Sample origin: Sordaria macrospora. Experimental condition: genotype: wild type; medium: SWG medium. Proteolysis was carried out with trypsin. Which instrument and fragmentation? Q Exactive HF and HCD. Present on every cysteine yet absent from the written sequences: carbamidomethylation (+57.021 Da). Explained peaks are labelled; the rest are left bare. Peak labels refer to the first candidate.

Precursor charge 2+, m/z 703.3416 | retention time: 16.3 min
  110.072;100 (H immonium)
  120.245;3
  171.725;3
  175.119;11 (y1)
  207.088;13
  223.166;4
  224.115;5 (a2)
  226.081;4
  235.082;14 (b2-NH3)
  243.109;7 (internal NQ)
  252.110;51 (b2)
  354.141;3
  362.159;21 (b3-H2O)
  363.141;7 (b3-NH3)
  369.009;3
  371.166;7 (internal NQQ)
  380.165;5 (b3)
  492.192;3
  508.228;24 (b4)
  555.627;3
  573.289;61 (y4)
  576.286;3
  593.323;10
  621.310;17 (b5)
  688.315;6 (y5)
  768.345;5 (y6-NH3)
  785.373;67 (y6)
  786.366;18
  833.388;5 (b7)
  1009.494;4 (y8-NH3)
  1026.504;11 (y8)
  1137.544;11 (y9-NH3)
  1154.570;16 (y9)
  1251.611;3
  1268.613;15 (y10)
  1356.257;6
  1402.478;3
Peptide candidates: {"HNQQIPN(+0.98)NHFR": 0.98}
Molecular formula: C60H88N22O18; Monoisotopic mass: 1404.6647 Da; Mass error: +2.8 ppm; Intensity explained: 85%; From protein: 60S ribosomal protein L13 (SMACR_12601, A0A8S8ZXY5); Residues: 5-15; Precursor neutral mass: 1404.669 Da; Residues the ladder does not order: N8-F10